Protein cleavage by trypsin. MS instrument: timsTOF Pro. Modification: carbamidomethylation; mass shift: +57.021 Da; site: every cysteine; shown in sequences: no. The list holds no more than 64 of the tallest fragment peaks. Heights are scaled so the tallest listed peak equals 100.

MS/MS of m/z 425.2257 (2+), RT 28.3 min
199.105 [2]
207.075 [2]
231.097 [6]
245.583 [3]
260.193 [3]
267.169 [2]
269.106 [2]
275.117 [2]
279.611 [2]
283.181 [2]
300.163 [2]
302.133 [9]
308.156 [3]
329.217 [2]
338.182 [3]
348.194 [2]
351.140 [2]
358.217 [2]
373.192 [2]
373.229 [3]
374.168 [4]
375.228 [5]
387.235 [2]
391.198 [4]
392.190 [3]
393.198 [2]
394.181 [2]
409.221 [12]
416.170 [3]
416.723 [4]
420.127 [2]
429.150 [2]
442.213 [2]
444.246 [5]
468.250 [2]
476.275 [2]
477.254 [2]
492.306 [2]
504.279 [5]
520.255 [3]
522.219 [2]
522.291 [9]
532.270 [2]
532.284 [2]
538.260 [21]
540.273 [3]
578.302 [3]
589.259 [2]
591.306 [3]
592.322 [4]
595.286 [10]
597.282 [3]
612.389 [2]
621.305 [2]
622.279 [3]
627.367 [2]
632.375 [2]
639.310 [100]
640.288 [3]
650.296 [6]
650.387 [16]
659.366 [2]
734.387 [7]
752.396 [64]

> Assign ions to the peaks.
- y5, 639.310
- y6, 752.396
- y4, 538.260
- y3, 409.221
- internal TEA, 302.133
- y6-H2O, 734.387
- internal TE, 231.097
- y5-NH3, 622.279
- y4-H2O, 520.255
- y2, 338.182
- y3-NH3, 392.190
- y5-H2O, 621.305

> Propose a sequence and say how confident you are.
PLTEAYR, probability 99%

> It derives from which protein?
Leucyl aminopeptidase (CCNA_03032, A0A0H3CDR6), residues 383 to 389.

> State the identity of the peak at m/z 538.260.
Peak at m/z 538.260, assigned y4: the last 4 residues (EAYR), charge 1+.

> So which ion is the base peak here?
The annotation at m/z 639.310 is y5, which stands for the last 5 residues (TEAYR), charge 1+.

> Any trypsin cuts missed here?
No missed cleavages.